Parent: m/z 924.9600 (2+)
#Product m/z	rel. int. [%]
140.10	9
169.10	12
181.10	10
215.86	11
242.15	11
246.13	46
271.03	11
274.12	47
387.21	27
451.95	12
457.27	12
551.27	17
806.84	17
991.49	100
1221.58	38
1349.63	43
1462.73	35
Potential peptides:
- C(+57.02)LIIQTEPYNEAEIR 0.90
PTMs: carbamidomethylation on C1
Theoretical neutral mass: 1847.9087 Da
Bond coverage: 5 of 14
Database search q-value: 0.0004
Stretches of unproven order: C1-L2, T6-E7, P8-R15
Explained peaks: 242.15 internal-IQ, 246.13 a2, 274.12 b2, 387.21 b3, 991.49 y8, 1221.58 y10, 1349.63 y11, 1462.73 y12

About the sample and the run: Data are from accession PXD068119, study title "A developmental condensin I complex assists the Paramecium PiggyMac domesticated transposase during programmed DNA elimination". The biological material was derived from Paramecium tetraurelia. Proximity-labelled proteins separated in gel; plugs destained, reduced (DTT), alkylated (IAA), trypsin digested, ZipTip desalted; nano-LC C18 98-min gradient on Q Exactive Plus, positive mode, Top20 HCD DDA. The proteins had been digested by trypsin.